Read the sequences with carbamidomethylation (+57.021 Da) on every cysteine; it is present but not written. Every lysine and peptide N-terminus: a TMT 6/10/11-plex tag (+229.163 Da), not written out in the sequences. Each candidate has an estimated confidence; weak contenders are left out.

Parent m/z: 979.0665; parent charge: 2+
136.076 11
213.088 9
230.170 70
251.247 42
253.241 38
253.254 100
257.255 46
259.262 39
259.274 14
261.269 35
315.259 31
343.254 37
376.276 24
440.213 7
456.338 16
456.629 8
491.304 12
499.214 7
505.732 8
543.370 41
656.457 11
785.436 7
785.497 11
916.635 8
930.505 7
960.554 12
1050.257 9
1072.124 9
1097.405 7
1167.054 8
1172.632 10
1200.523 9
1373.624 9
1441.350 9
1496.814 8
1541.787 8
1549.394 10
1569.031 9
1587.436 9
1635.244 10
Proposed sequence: LLSIEPDINLEDK
Match probability: 99%
Could also be: nothing close
Chemical formula: C82[13C]8H151N17[15N]2O28
Monoisotopic mass: 1956.1185 Da
Bonds covered: 8 of 12
From protein: Poly [ADP-ribose] polymerase (MGAL_10B032600, A0A8B6CYA7)
Location: 73-85
Organism: Mytilus galloprovincialis
Observed mass: 1956.118 Da
Residues the ladder does not order: P6-D7, I8-E11
What each peak is: 230.170 is cleaved tag | 315.259 is a1 | 343.254 is b1 | 376.276 is y1 | 440.213 is internal PDIN | 456.338 is b2 | 491.304 is y2 | 543.370 is b3 | 656.457 is b4 | 785.497 is b5 | 960.554 is y6 | 1172.632 is y8

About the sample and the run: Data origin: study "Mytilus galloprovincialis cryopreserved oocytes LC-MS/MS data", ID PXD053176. Derived from Mytilus galloprovincialis. Sample details: material: oocytes; multiplexed conditions: seawater control, DMSO 1.5 M, ethylene glycol 1.5 M, each cryoprotectant with flash freezing or monitored slow freezing; fraction: 4. Cleavage enzyme: trypsin. Measurements were performed with LTQ Orbitrap Elite as the instrument.